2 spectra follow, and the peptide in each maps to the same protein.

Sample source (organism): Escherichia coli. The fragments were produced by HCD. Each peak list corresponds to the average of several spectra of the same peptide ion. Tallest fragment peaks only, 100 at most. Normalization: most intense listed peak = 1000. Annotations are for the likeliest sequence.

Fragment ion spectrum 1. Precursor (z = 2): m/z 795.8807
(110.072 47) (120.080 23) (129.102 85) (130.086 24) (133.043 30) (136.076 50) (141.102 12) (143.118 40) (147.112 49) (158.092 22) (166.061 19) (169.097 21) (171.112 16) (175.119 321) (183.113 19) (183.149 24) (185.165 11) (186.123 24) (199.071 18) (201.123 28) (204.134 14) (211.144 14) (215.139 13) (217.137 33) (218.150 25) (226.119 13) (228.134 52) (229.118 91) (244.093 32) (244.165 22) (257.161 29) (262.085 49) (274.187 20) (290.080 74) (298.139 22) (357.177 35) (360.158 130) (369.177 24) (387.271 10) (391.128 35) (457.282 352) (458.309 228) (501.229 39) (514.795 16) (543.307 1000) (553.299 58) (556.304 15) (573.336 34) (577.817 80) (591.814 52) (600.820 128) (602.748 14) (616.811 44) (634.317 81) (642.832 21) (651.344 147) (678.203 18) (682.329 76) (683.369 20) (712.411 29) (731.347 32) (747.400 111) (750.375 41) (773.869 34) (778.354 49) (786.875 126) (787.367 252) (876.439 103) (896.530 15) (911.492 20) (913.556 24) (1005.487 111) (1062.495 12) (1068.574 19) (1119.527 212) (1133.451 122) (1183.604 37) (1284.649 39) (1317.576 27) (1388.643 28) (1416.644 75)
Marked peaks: {"175.119": "y1", "274.187": "y2", "387.271": "y3", "458.309": "y4", "573.336": "y5", "913.556": "y8", "457.282": "y8++", "514.795": "y9++", "543.307": "y10++", "600.820": "y11++", "651.344": "y12++", "290.080": "b2", "391.128": "b3", "678.203": "b6", "1133.451": "b10", "602.748": "b11++", "1317.576": "b12", "1416.644": "b13", "158.092": "y1-NH3", "257.161": "y2-NH3", "556.304": "y5-NH3", "712.411": "y6-NH3", "896.530": "y8-NH3", "1068.574": "y10-NH3", "1183.604": "y11-NH3", "591.814": "y11-H2O++", "1284.649": "y12-NH3", "642.832": "y12-NH3++", "133.043": "a1", "262.085": "a2", "1388.643": "a13", "786.875": "parent-H2O++", "787.367": "parent-NH3++", "244.093": "int(GDA)", "357.177": "int(GDAI)"}
Assignment: C(cam)ETN(deam)GDAIRDALVR
ID confidence: 0.99

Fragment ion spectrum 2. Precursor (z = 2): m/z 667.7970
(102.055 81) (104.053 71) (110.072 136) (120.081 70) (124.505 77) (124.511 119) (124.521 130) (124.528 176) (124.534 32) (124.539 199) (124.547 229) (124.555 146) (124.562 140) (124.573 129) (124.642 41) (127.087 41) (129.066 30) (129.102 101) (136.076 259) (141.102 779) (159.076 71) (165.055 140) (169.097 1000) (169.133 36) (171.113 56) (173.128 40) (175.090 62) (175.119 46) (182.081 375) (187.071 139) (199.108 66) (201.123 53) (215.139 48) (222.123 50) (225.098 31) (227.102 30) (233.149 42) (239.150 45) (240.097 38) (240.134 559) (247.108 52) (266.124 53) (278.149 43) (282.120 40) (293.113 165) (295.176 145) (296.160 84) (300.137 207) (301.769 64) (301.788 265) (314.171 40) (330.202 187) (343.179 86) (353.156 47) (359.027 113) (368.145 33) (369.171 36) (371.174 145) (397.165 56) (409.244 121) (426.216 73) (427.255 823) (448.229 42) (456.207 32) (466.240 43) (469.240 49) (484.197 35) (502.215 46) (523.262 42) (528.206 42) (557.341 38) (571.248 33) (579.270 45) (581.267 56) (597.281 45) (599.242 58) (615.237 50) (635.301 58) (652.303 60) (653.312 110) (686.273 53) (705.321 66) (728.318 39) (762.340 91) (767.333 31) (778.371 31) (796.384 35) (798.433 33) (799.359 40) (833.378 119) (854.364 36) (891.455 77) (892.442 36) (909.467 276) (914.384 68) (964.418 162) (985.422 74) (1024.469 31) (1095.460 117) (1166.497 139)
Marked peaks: {"182.081": "y1", "368.145": "y3", "705.321": "y6", "762.340": "y7", "833.378": "y8", "964.418": "y9", "1095.460": "y10", "1166.497": "y11", "169.097": "b2", "240.134": "b3", "371.174": "b4", "502.215": "b5", "767.333": "b8", "854.364": "b9", "1024.469": "b11", "293.113": "y2-H2O", "222.123": "b3-H2O", "141.102": "a2", "343.179": "a4", "266.124": "int(AGH)", "282.120": "int(GHS)", "300.137": "int(PAM)", "353.156": "int(AGHS)", "397.165": "int(MAGH)", "102.055": "Imm-E", "104.053": "Imm-M", "110.072": "Imm-H", "136.076": "Imm-Y"}
Assignment: APAMMAGHSLGEY
ID confidence: 0.99

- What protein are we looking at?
  Malonyl CoA-acyl carrier protein transacylase (fabD, P0AAI9).

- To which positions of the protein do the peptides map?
  APAMMAGHSLGEY (84-96), CETNGDAIRDALVR (236-249).

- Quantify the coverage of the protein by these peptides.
  Coverage 9% (27/309 residues).